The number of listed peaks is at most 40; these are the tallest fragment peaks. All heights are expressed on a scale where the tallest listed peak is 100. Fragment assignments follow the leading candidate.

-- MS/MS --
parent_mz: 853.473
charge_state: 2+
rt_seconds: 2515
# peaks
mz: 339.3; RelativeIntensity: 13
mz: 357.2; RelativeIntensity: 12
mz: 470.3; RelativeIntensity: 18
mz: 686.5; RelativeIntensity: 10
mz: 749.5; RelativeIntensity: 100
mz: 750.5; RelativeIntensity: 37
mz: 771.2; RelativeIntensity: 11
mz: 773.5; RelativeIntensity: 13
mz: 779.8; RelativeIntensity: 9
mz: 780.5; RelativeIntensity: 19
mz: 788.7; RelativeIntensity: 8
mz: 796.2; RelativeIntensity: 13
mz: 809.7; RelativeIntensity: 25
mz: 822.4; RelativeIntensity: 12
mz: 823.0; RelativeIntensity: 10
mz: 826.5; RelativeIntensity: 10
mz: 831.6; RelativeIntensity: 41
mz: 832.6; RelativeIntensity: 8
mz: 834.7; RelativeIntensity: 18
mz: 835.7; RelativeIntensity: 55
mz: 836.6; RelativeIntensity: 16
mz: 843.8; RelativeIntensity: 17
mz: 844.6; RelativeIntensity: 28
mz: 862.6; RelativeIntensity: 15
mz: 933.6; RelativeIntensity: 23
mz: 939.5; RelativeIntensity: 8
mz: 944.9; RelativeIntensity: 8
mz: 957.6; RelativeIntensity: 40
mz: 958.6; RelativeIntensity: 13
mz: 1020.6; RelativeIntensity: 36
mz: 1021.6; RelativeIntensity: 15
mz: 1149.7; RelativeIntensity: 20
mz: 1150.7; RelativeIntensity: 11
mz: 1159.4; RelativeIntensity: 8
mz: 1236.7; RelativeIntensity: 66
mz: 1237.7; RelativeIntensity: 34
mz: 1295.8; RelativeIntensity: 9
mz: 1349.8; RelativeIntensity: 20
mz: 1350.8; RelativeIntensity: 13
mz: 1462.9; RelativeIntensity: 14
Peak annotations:
- y6, 749.5
- y7 +L, 862.6
- y8 +A, 933.6
- y9 +S, 1020.6
- y10 +E, 1149.7
- y11 +S, 1236.7
- y12 +I, 1349.8
- y13 +L, 1462.9
- y14²⁺ +K, 796.2
- b3 +DKL, 357.2
- b4 +I, 470.3
- b6 +SE, 686.5
- b7 +S, 773.5
- b9 +AL, 957.6
- b12 +PQL, 1295.8
- b14²⁺ +TY, 780.5
- b3-H2O, 339.3
- b8-H2O, 826.5
- b9-H2O, 939.5
- y6 isotope, 750.5
- b9 isotope, 958.6
- y9 isotope, 1021.6
- y10 isotope, 1150.7
- y11 isotope, 1237.7
- y12 isotope, 1350.8
Sequences that fit:
1. DKLISESALPQLTYK, 0.99
Molecular formula: C77H128N18O25; Calculated mass: 1704.9298 Da; Explained intensity: 68%; Bonds covered: 11 of 14; Protein's organism: Trypanosoma brucei; Precursor neutral mass: 1704.931 Da

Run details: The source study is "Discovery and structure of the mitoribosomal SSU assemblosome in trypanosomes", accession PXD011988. The sample was prepared from Trypanosoma brucei brucei TREU927. Reduction (TCEP), alkylation (iodoacetamide), Lys-C and trypsin digestion, Sep-Pak tC18 cleanup; LC-MS/MS on LTQ Orbitrap Elite, 120,000 resolution MS1, ion trap fragmentation. Experimental condition: strain: TREU927; material: affinity-purified mitoribosomal small subunit assembly intermediate. The enzyme used for digestion was trypsin. Spectrometer: LTQ Orbitrap Elite. Expect fragment mass errors of up to 0.5 m/z.